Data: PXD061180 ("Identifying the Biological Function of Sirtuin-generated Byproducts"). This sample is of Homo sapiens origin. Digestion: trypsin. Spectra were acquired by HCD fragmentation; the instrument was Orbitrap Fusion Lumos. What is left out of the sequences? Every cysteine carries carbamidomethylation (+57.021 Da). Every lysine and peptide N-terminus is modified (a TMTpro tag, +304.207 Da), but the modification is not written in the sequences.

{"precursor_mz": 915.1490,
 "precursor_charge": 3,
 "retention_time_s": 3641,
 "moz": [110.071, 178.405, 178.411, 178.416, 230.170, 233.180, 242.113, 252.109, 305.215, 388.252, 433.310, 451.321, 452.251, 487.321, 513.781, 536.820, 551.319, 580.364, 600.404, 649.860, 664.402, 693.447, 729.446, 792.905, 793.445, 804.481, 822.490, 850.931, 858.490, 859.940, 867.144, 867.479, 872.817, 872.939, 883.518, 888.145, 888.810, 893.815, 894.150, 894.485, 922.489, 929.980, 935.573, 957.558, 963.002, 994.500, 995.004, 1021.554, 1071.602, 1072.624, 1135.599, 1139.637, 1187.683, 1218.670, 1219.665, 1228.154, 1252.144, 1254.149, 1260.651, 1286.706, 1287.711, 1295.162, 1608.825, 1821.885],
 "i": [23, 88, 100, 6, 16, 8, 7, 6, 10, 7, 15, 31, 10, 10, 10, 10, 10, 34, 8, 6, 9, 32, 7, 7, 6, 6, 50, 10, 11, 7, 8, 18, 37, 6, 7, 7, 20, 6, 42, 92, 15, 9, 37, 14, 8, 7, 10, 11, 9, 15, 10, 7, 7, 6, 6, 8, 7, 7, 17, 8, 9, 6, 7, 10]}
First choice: M[+15.9949]VIEEVNFM[+15.9949]QNHLEIEK (prob. 99%)
Elemental formula: C108[13C]14H197N25[15N]4O37S2; Precursor error: +1.2 ppm; Bonds covered: 13 of 16; Taxon: Homo sapiens; Neutral mass: 2742.425 Da; Residues whose order the peaks leave open: F8-N11
Assigned peaks: 110.071 = imm. H; 305.215 = intact tag; 433.310 = y1-18; 451.321 = y1; 452.251 = b1; 487.321 = b2-64; 536.820 = y6^2+; 551.319 = b2; 580.364 = y2; 600.404 = b3-64; 664.402 = b3; 693.447 = y3; 729.446 = b4-64; 793.445 = b4; 804.481 = y4-18; 822.490 = y4; 858.490 = b5-64; 893.815 = prec-64^3+; 922.489 = b5; 935.573 = y5; 957.558 = b6-64; 1021.554 = b6; 1071.602 = b7-64; 1072.624 = y6; 1135.599 = b7; 1218.670 = b8-64; 1219.665 = b8-64 13C; 1608.825 = y10